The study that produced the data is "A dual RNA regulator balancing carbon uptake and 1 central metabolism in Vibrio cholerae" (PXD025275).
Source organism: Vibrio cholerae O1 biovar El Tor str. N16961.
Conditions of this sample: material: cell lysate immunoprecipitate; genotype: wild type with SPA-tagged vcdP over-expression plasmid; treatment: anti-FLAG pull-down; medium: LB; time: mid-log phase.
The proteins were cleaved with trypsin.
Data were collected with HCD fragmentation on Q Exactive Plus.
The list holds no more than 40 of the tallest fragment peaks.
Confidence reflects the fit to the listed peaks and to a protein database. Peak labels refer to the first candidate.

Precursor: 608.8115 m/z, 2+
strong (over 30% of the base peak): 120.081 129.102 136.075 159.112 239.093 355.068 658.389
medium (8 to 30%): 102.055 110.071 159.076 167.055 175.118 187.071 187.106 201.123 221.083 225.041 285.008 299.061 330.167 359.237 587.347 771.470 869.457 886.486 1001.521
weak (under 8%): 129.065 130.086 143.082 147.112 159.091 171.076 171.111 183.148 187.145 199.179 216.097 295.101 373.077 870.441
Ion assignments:
175.118	y1
216.097	b2
359.237	y3
587.347	y5
658.389	y6
771.470	y7
869.457	y8-NH3
886.486	y8
1001.521	y9
Likeliest peptide: NTDDLADIALR
Probability correct: 99%
Other possibilities: none in contention
Modified residues: none | Molecular formula: C50H85N15O20 | Calculated mass: 1215.6095 Da | Error: -0.9 ppm | Share of listed intensity explained: 23% | Bond coverage: 7 of 10 | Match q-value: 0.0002 | Protein: L-lactate dehydrogenase (lldD, Q9KKW6) | Position in protein: 38-48 | Organism: Vibrio cholerae | Neutral mass: 1215.608 Da | Residues whose order the peaks leave open: N1-T2, D7-I8, A9-L10